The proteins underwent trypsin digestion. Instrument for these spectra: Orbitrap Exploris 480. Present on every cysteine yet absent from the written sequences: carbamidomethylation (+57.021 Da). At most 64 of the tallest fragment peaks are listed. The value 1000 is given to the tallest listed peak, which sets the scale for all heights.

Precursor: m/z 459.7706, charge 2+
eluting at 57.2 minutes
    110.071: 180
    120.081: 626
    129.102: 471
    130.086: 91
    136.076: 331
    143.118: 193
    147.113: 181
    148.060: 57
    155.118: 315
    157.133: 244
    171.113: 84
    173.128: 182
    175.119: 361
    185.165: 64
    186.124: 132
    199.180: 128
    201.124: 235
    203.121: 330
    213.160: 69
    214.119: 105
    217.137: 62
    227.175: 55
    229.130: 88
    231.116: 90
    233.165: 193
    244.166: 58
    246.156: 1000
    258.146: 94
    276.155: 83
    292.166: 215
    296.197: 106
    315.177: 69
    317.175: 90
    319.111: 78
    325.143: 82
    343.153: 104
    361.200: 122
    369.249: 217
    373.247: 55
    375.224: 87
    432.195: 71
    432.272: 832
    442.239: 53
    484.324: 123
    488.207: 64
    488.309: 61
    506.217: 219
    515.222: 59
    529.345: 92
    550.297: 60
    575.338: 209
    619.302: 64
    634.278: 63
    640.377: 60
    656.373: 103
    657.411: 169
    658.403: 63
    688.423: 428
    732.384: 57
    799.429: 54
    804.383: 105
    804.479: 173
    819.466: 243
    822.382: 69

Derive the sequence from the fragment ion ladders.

Given a precursor m/z of 459.7706 and a charge of 2+, the neutral mass equals 917.527 Da.

With water plus a proton (19.018) as the starting point, the y ladder from the C-terminus reads:
y1 147.113: +128.095 = K
y2 276.155: +129.042 = E
y3 375.224: +99.069 = V
y4 488.309: +113.085 = L/I
y5 575.338: +87.029 = S
y6 688.423: +113.085 = L/I
y7 819.466: +131.043 = M
Whole peptide (MH+) minus the last y ion: 99.07 = V

Calculated mass 917.526 Da; matched peptide VMLSLVEK. Note that the steps do not separate L from I.

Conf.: 99%
Ion assignments: [(129.102, "y1-18"), (130.086, "y1-17"), (147.113, "y1"), (203.121, "a2"), (231.116, "b2"), (258.146, "y2-18"), (276.155, "y2"), (375.224, "y3"), (488.309, "y4"), (575.338, "y5"), (688.423, "y6"), (819.466, "y7")]